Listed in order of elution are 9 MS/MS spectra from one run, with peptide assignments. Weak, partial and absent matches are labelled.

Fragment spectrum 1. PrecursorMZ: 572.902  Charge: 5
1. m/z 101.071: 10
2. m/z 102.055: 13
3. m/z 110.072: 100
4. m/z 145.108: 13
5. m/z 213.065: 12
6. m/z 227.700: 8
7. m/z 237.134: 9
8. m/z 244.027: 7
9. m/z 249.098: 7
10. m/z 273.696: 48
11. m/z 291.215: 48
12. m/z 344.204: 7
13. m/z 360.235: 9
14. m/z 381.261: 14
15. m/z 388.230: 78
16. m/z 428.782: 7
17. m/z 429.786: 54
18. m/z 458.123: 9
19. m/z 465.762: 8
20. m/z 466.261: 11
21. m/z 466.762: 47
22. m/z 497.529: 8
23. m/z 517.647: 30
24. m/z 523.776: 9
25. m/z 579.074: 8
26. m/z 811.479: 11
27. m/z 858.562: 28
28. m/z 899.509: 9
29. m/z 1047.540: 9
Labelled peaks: 110.072 = immonium H, 388.230 = b(3), 429.786 = y(5)^2+, 273.696 = y(2)-17^2+, 291.215 = y(1), 858.562 = y(5), 381.261 = y(4)^2+, 102.055 = immonium E, 145.108 = tag ion, 101.071 = immonium Q, 237.134 = internal HV, 360.235 = a(3)
Candidate: [+144.1021]-ATAPQTQHVS[+79.9663]PM[+15.9949]RQVEPPTK[+144.1021]K[+144.1021] isolated at M+1
Probability correct: 0.40
Next best: [+144.1021]-ATAPQT[+79.9663]QHVSPM[+15.9949]RQVEPPTK[+144.1021]K[+144.1021] isolated at M+1 (prob. 0.15)
The doubt is over which residue is modified.

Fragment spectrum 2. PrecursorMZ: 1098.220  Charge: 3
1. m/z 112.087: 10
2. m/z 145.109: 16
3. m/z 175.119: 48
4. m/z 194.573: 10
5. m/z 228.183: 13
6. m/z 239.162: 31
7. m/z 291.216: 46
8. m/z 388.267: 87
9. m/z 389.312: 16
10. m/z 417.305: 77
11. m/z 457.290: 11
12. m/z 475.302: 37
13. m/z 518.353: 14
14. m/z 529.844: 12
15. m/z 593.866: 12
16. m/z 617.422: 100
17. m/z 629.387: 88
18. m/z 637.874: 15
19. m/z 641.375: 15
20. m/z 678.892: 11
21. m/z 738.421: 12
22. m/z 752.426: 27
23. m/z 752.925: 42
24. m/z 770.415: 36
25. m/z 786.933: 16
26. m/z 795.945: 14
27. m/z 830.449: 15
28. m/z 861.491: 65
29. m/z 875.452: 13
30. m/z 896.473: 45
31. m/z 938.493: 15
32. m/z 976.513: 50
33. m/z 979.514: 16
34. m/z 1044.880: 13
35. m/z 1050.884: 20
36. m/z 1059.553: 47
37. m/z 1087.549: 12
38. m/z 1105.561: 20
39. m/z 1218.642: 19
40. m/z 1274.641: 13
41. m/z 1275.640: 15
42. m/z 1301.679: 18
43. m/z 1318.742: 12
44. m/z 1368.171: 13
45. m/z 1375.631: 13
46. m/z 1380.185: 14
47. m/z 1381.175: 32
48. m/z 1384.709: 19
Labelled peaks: 617.422 = y(4), 629.387 = b(3), 417.305 = b(1), 861.491 = y(6), 976.513 = y(7), 175.119 = y(1), 896.473 = b(13)^2+, 752.925 = b(10)^2+ M+1, 770.415 = internal PDGVK[+144.1021]E, 752.426 = b(10)^2+, 1105.561 = y(8), 1218.642 = y(9), 1301.679 = y(10)-98, 786.933 = b(11)-18^2+, 145.109 = tag ion, 389.312 = a(1), 830.449 = b(12)-18^2+, 938.493 = b(14)-17^2+, 641.375 = internal PDGVK[+144.1021], 795.945 = b(11)^2+, 518.353 = y(3), 1087.549 = y(8)-18, 593.866 = b(7)^2+, 678.892 = b(9)-18^2+, 112.087 = immonium R-17
Candidate: [+144.1021]-K[+144.1021]PDGVK[+144.1021]ESTESSNTT[+79.9663]IEDEDVK[+144.1021]AR isolated at M+1
Probability correct: 0.45
Next best: [+144.1021]-K[+144.1021]PDGVK[+144.1021]ESTES[+79.9663]SNTTIEDEDVK[+144.1021]AR isolated at M+1 (prob. 0.20); [+144.1021]-K[+144.1021]PDGVK[+144.1021]ESTESS[+79.9663]NTTIEDEDVK[+144.1021]AR isolated at M+1 (prob. 0.15); [+144.1021]-K[+144.1021]PDGVK[+144.1021]ESTESSNT[+79.9663]TIEDEDVK[+144.1021]AR isolated at M+1 (prob. 0.05)
The doubt is over which residue is modified.
Protein: Calcium/calmodulin-dependent protein kinase type II subunit delta (Camk2d, Q6PHZ2) | Protein's organism: Mus musculus

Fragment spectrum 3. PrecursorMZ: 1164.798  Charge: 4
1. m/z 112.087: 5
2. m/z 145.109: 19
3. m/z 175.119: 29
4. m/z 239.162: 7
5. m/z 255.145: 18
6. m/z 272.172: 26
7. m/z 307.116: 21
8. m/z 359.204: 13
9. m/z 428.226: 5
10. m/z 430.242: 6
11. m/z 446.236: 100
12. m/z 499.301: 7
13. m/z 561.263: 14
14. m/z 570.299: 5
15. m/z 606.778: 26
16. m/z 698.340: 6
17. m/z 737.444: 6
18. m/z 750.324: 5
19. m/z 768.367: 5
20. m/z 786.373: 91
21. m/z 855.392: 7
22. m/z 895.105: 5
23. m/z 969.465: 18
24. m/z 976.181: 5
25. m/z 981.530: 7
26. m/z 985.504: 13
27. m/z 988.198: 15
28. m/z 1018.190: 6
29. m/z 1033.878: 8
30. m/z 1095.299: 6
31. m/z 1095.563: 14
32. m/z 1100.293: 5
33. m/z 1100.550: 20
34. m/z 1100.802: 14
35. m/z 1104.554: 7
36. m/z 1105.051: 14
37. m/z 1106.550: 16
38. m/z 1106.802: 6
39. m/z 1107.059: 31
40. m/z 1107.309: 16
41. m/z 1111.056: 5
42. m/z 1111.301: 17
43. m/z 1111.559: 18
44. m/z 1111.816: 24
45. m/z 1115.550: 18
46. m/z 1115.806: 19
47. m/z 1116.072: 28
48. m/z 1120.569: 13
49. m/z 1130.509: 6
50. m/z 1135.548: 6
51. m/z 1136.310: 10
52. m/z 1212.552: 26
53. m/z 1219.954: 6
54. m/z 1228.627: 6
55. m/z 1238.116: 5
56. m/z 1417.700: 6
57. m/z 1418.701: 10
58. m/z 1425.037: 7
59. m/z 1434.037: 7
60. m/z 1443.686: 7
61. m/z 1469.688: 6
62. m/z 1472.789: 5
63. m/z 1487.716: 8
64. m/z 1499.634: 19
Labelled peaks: 446.236 = y(4), 786.373 = y(7), 175.119 = y(1), 606.778 = b(8)^2+, 1212.552 = b(8), 272.172 = y(2), 1499.634 = b(11)-98, 145.109 = tag ion, 255.145 = y(2)-17, 969.465 = b(6), 561.263 = y(5), 359.204 = y(3), 1487.716 = y(14)-98, 499.301 = internal K[+144.1021]PE, 855.392 = y(8)-98, 698.340 = b(4), 1130.509 = y(11)-98, 112.087 = immonium R-17, 768.367 = y(7)-18, 750.324 = b(11)-98^2+, 428.226 = y(4)-18
Candidate: [+144.1021]-TWHERDQDMSS[+79.9663]PTTMK[+144.1021]K[+144.1021]PEK[+144.1021]PLFSSTS[+79.9663]PQDSSPR isolated at M+1
Probability correct: 0.75
Next best: [+144.1021]-TWHERDQDMS[+79.9663]SPTTMK[+144.1021]K[+144.1021]PEK[+144.1021]PLFSSTS[+79.9663]PQDSSPR isolated at M+1 (prob. 0.10)
The doubt is over which residue is modified.

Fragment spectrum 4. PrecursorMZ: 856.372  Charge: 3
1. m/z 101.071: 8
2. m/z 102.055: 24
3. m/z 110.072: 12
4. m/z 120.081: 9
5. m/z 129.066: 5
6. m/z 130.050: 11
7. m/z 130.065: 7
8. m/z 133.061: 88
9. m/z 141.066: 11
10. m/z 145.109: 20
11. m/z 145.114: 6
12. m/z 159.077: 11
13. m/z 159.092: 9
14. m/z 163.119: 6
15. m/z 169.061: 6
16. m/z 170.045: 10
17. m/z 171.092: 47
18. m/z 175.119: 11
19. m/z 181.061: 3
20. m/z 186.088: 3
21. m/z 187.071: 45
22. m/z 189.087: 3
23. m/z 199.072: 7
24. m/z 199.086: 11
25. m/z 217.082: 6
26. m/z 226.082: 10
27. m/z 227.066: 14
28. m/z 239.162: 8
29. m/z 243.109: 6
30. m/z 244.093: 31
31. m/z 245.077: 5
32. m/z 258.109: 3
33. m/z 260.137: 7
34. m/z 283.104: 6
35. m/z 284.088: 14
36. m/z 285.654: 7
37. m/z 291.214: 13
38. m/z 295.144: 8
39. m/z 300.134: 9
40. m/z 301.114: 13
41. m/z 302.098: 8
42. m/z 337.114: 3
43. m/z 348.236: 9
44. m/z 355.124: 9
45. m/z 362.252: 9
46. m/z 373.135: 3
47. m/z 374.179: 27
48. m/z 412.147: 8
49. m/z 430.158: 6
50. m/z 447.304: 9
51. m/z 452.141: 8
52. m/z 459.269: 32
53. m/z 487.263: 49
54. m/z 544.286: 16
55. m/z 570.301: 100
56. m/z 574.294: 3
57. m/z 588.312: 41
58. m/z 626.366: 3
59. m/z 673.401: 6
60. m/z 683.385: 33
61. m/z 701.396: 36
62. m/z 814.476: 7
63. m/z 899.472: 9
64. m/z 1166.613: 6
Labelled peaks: 570.301 = b(4)-18, 487.263 = b(3), 588.312 = b(4), 701.396 = b(5), 683.385 = b(5)-18, 459.269 = a(3), 374.179 = b(2), 102.055 = immonium E, 145.109 = tag ion, 284.088 = internal DGE-18, 291.214 = y(1), 301.114 = internal QGD, 159.092 = immonium W, 101.071 = immonium Q, 302.098 = internal DGE, 260.137 = b(1), 673.401 = a(5)
Candidate: [+144.1021]-DNLTLWT[+79.9663]SDM[+15.9949]QGDGEEQNK[+144.1021] isolated at M+2
Probability correct: 0.25
Next best: [+144.1021]-DNLTLWTS[+79.9663]DM[+15.9949]QGDGEEQNK[+144.1021] isolated at M+2 (prob. 0.15); [+144.1021]-DNLTLWTS[+79.9663]DM[+15.9949]QGDGEEQN[+0.9840]K[+144.1021] isolated at M+1 (prob. 0.05)

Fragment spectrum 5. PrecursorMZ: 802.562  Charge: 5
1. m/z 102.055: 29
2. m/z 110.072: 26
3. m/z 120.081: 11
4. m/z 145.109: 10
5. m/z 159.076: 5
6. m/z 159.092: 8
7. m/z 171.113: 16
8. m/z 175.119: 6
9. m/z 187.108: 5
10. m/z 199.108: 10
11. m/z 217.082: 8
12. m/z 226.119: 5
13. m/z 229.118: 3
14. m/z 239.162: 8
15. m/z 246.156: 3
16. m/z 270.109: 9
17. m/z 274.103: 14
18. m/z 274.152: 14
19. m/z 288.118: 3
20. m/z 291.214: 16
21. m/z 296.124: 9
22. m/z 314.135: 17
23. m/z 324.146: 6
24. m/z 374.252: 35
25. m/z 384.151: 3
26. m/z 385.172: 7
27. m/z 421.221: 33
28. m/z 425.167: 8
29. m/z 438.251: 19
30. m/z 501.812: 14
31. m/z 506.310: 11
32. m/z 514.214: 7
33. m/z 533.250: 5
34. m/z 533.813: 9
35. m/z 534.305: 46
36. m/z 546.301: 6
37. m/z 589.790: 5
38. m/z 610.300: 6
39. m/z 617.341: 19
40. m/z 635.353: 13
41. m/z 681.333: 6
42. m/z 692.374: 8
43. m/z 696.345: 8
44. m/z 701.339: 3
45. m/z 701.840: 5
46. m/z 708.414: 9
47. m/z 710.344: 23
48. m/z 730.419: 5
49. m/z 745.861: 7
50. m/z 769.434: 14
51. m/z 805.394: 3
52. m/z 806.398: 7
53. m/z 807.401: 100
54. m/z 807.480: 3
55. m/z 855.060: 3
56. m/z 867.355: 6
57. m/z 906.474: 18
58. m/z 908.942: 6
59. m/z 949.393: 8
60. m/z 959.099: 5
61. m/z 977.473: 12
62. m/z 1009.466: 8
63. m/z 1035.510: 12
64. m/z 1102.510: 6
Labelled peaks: 807.401 = b(6), 534.305 = b(3), 374.252 = y(2)-64, 421.221 = b(2), 102.055 = immonium E, 110.072 = immonium H, 438.251 = y(2), 617.341 = b(4)-18, 906.474 = b(7), 314.135 = internal PTD, 171.113 = internal PT-28, 291.214 = y(1), 274.103 = internal TGD, 274.152 = b(1), 501.812 = y(7)-64^2+, 635.353 = b(4), 1035.510 = b(8), 120.081 = immonium F, 506.310 = a(3), 145.109 = tag ion, 199.108 = internal PT, 533.813 = y(7)^2+, 296.124 = internal PTD-18, 270.109 = internal TDA-18, 1009.466 = y(15)-98^2+, 692.374 = b(5), 159.092 = immonium W, 217.082 = internal TD, 385.172 = internal PTDA, 514.214 = internal PTDAE, 546.301 = y(4)-64, 681.333 = y(5), 610.300 = y(4), 1102.510 = y(16)-98^2+, 324.146 = internal WH, 159.076 = internal TG, 730.419 = y(6)-64, 229.118 = internal VE, 246.156 = a(1), 288.118 = internal TDA
Candidate: [+144.1021]-EFITGDVEPTDAESAWHS[+79.9663]ENEEEDK[+144.1021]LAGDM[+15.9949]K[+144.1021] isolated at M+1
Probability correct: 0.80
Next best: [+144.1021]-EFITGDVEPTDAES[+79.9663]AWHSENEEEDK[+144.1021]LAGDM[+15.9949]K[+144.1021] isolated at M+1 (prob. 0.10); [+144.1021]-EFITGDVEPT[+79.9663]DAESAWHSENEEEDK[+144.1021]LAGDM[+15.9949]K[+144.1021] isolated at M+1 (prob. 0.05)
The doubt is over which residue is modified.
Protein: Nucleosome assembly protein 1-like 4 (Nap1l4, Q78ZA7) | Protein's organism: Mus musculus

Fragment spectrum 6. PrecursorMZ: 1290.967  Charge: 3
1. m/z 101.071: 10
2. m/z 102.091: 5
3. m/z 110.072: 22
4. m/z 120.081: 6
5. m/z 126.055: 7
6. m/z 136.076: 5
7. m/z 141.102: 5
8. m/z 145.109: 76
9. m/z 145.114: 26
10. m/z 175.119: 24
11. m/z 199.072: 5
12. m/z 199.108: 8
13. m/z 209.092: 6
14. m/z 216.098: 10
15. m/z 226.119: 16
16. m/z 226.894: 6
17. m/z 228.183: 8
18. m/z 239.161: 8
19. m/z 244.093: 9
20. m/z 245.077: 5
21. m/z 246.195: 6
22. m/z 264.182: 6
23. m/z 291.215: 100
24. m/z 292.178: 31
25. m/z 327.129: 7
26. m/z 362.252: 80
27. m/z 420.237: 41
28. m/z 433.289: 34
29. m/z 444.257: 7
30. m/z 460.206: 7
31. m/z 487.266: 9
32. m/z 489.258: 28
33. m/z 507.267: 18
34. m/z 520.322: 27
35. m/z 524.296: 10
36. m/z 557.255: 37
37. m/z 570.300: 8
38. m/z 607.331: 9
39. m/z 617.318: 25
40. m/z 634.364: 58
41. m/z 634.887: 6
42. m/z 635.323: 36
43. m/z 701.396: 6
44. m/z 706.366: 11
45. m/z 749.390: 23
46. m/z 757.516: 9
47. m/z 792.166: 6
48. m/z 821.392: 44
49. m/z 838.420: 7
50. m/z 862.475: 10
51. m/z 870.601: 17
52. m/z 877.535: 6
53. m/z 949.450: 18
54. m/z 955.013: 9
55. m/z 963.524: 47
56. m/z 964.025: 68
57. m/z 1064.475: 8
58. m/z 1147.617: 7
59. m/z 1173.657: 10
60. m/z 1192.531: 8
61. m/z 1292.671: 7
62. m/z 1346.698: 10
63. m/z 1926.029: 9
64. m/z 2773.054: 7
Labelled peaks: 291.215 = y(1), 362.252 = y(2), 145.109 = tag ion, 964.025 = y(17)^2+ M+1, 634.364 = y(5), 963.524 = y(17)^2+, 821.392 = b(6), 420.237 = b(2), 635.323 = b(4), 433.289 = y(3), 292.178 = b(1), 489.258 = b(3)-18, 520.322 = y(4), 617.318 = b(4)-18, 749.390 = y(6), 507.267 = b(3), 949.450 = b(7), 706.366 = b(5), 862.475 = y(7), 101.071 = immonium Q, 216.098 = internal QS, 1173.657 = y(10), 1926.029 = y(17), 607.331 = a(4), 955.013 = y(17)-17^2+, 244.093 = internal DQ, 199.108 = internal PT, 1192.531 = b(9), 1064.475 = b(8), 120.081 = immonium F, 264.182 = a(1)
Candidate: [+144.1021]-FQSQADQDQQASGLQS[+79.9663]PPSRDLSPTLLDNSAAK[+144.1021] isolated at M+2
Probability correct: 0.80
Next best: [+144.1021]-FQSQADQDQQAS[+79.9663]GLQSPPSRDLSPTLLDNSAAK[+144.1021] isolated at M+2 (prob. 0.20)
The doubt is over which residue is modified.
Protein: CTTNBP2 N-terminal-like protein (Cttnbp2nl, Q99LJ0) | Protein's organism: Mus musculus

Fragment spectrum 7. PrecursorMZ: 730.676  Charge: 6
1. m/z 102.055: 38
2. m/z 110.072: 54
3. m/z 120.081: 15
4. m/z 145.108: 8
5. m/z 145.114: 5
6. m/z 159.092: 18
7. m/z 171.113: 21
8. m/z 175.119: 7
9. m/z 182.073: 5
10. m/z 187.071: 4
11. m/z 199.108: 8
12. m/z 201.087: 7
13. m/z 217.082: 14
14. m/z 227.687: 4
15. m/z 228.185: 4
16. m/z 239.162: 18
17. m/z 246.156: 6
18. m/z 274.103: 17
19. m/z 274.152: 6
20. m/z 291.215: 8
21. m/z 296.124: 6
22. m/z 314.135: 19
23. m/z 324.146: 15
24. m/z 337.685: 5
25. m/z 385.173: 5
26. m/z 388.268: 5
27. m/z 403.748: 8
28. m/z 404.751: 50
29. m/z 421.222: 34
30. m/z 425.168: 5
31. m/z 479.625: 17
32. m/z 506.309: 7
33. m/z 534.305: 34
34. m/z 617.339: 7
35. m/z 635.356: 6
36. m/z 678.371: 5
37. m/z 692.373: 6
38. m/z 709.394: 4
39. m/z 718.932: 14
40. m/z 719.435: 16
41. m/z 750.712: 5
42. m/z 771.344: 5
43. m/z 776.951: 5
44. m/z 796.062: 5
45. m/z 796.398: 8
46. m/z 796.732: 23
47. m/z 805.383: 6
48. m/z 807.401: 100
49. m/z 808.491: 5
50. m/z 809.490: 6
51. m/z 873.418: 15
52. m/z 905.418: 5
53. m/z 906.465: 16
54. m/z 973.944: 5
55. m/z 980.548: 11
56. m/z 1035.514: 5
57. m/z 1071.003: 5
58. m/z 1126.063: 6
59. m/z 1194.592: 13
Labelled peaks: 807.401 = b(6), 110.072 = immonium H, 404.751 = y(4)^2+, 102.055 = immonium E, 421.222 = b(2), 534.305 = b(3), 171.113 = internal PT-28, 314.135 = internal PTD, 159.092 = immonium W, 479.625 = y(9)^3+, 274.103 = internal TGD, 906.465 = b(7), 719.435 = y(9)^2+ M+1, 120.081 = immonium F, 324.146 = internal WH, 217.082 = internal TD, 718.932 = y(9)^2+, 1194.592 = y(17)-98^2+, 980.548 = y(6), 291.215 = y(1), 199.108 = internal PT, 145.108 = tag ion, 506.309 = a(3), 201.087 = internal AE, 617.339 = b(4)-18, 692.373 = b(5), 246.156 = a(1), 635.356 = b(4), 809.490 = y(4) M+1, 274.152 = b(1), 296.124 = internal PTD-18, 1126.063 = y(16)-98^2+, 808.491 = y(4), 1035.514 = b(8), 385.173 = internal PTDA, 187.071 = internal DA
Candidate: [+144.1021]-EFITGDVEPTDAESAWHS[+79.9663]ENEEEDK[+144.1021]LAGDMK[+144.1021]NK[+144.1021] isolated at M+1
Probability correct: 0.80

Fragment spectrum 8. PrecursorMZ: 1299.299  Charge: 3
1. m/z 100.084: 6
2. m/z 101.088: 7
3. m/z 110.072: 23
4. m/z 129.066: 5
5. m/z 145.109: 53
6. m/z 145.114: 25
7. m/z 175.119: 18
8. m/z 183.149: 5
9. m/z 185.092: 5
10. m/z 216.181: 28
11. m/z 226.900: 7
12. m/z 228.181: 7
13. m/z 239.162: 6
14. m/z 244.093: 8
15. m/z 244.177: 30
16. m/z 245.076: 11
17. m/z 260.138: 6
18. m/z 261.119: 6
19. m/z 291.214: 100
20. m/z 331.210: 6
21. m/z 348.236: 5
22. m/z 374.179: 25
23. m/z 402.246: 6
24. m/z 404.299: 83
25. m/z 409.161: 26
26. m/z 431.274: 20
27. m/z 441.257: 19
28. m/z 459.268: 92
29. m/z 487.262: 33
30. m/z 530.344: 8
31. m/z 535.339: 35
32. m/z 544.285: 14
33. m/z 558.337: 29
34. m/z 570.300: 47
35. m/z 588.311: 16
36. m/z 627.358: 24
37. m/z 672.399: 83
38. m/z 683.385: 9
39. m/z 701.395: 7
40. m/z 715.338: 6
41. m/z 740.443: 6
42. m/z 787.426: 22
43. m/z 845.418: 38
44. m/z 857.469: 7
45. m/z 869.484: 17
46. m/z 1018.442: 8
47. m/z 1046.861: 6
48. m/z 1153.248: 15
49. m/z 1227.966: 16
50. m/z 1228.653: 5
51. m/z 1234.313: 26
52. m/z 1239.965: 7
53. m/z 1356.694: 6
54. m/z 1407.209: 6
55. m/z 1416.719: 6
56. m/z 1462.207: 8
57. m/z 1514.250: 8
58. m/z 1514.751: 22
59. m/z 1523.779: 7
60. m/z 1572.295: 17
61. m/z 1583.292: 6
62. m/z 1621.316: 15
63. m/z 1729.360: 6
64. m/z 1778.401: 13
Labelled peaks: 291.214 = y(1), 459.268 = b(3), 672.399 = y(4), 404.299 = y(2), 145.109 = tag ion, 845.418 = y(12)^2+, 535.339 = y(3), 244.177 = b(1), 558.337 = b(4), 216.181 = a(1), 627.358 = b(5)-98, 110.072 = immonium H, 787.426 = y(5), 431.274 = a(3), 441.257 = b(3)-18, 869.484 = b(7)-98, 245.076 = internal ED, 244.093 = internal EN, 530.344 = a(4), 857.469 = b(13)-98^2+, 331.210 = b(2), 740.443 = b(6)-98, 402.246 = internal EK[+144.1021]
Candidate: [+144.1021]-VSQVS[+79.9663]LESLEK[+144.1021]ENVQS[+79.9663]PRYLEEDDHMIK[+144.1021] isolated at M+1
Probability correct: 0.90
PTMs: an iTRAQ 4-plex tag on the N-terminus, phosphorylation on S5, an iTRAQ 4-plex tag on K11, phosphorylation on S16 and an iTRAQ 4-plex tag on K28 | Theoretical neutral mass: 3893.8525 Da | Explained intensity: 60% | Protein: Nestin (Nes, Q6P5H2) | Protein's organism: Mus musculus | Residues whose order the peaks leave open: S5-S16, P17-D23

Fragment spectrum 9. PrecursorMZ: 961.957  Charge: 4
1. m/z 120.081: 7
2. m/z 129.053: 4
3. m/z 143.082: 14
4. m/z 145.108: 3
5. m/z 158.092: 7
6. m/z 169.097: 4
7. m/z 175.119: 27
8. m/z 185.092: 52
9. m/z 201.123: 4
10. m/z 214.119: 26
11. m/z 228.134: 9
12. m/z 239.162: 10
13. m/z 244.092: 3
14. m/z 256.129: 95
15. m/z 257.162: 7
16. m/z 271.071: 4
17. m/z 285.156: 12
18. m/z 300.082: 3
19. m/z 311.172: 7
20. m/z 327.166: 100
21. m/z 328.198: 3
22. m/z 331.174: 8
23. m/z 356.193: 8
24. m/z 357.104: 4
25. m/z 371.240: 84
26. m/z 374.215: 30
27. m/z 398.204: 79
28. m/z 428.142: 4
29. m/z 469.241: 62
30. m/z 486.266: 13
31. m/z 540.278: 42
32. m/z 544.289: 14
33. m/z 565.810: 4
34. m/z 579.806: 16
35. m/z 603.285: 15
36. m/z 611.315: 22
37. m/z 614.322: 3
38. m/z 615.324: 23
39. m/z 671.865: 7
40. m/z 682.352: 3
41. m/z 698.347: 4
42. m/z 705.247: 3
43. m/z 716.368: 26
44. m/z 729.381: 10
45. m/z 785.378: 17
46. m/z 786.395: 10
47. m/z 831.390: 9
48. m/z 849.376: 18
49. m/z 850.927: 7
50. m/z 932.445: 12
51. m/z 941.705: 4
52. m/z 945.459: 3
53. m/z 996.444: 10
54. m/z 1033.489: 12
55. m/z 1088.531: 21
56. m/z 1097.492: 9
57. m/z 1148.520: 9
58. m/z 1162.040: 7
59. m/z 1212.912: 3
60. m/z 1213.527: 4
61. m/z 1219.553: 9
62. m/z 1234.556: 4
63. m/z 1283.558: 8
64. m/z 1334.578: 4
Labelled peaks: 374.215 = y(4), 175.119 = y(1), 716.368 = y(8), 615.324 = b(10)^2+, 1088.531 = y(12), 579.806 = b(9)^2+, 603.285 = y(7), 544.289 = b(8)^2+, 729.381 = b(12)^2+, 786.395 = b(13)^2+, 228.134 = internal LGG, 831.390 = y(9), 331.174 = b(2), 671.865 = b(11)^2+, 158.092 = y(1)-17, 850.927 = b(14)^2+, 145.108 = tag ion, 244.092 = internal GDA, 945.459 = precursor-64^4+
Candidate: [+144.1021]-ADLMDRLQAALDNEAGGRPAM[+15.9949]EPGN[+0.9840]GSLDLGGDAAGR isolated at M+2
Probability correct: 0.85
PTMs: an iTRAQ 4-plex tag on the N-terminus, oxidation on M21 and deamidation on N25 | Theoretical neutral mass: 3841.8081 Da | Explained intensity: 23% | Protein: Heterogeneous nuclear ribonucleoprotein U (Hnrnpu, Q8VEK3) | Protein's organism: Mus musculus | Residues whose order the peaks leave open: A1-D2, L3-Q8, A15-N25, G26-L28, G31-D33, A34-G36

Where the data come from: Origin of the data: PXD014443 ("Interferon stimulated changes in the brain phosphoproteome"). Origin (species): Mus musculus. The sample: material: primary astrocytes; extract: singly phosphorylated peptides; fraction: 2. The digestion used trypsin. For these measurements the instrument was Q Exactive.